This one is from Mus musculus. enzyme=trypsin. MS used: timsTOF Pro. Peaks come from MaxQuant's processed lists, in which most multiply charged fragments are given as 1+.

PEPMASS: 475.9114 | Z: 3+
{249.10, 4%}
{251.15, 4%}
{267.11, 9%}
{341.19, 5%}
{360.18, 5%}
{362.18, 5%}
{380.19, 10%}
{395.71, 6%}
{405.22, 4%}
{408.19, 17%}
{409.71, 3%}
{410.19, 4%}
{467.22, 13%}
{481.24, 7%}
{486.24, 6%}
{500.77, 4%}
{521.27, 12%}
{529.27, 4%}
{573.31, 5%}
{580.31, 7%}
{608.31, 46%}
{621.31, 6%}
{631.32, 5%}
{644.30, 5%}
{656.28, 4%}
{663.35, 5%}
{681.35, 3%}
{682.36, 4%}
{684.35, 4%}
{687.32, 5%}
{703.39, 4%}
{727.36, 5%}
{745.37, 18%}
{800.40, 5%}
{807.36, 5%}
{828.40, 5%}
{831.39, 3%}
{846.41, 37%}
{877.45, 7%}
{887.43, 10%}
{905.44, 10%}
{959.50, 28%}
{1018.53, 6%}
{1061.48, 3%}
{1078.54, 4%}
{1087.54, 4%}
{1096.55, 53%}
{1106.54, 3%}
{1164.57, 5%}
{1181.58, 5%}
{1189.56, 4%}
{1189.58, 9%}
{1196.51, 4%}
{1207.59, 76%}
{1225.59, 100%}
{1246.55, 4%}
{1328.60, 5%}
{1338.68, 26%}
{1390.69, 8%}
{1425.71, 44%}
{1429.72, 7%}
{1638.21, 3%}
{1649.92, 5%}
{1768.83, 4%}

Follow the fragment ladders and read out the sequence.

Precursor: m/z 475.9114; charge: 3+; neutral mass: 1424.712 Da.

Start at 19.018 (water plus a proton) and follow the y series from the C-terminus:
y? 408.19: +389.17 = residues not identified by this step
y? 521.27: +113.08 = L/I
y? 608.31: +87.04 = S
y? 745.37: +137.06 = H
y? 846.41: +101.04 = T
y? 959.50: +113.09 = L/I
y? 1096.55: +137.05 = H
y? 1225.59: +129.04 = E
y? 1338.68: +113.09 = L/I
Last y ion to MH+: 87.04 = S

With a proton (1.007) as the starting point, the b ladder from the N-terminus reads:
b? 467.22: +466.21 = residues not identified by this step
b? 580.31: +113.09 = L/I
b? 681.35: +101.04 = T
b? 905.44: +224.09 = possibly H + S (order not shown)
b? 1018.53: +113.09 = L/I
From the final b ion to the whole peptide (MH+ minus water): 389.18 = residues not identified by this step

So far the sequence reads SLEHLTHSL{389.17}, with masses in place of the unread parts. Any L could be I.

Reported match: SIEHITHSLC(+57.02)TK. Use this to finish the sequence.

Gap 389.17 -> C(+57.02)TK (389.173)
The peptide's calculated mass is 1424.708 Da.

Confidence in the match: 0.99
Fragment matches: {"int(EH-H2O)": 249.10, "int(HI)": 251.15, "int(EH)": 267.11, "int(IEH-H2O)": 362.18, "int(IEH)": 380.19, "y3": 408.19, "b7 2+": 409.71, "b4": 467.22, "int(EHIT)": 481.24, "b9-H2O 2+": 500.77, "y4": 521.27, "b5": 580.31, "y5": 608.31, "b6-H2O": 663.35, "b6": 681.35, "y6-H2O": 727.36, "y6": 745.37, "b7-H2O": 800.40, "y7-H2O": 828.40, "y7": 846.41, "a8": 877.45, "b8-H2O": 887.43, "b8": 905.44, "y8": 959.50, "b9": 1018.53, "y9-H2O": 1078.54, "y9": 1096.55, "y10-H2O": 1207.59, "y10": 1225.59, "y11": 1338.68, "prec": 1425.71}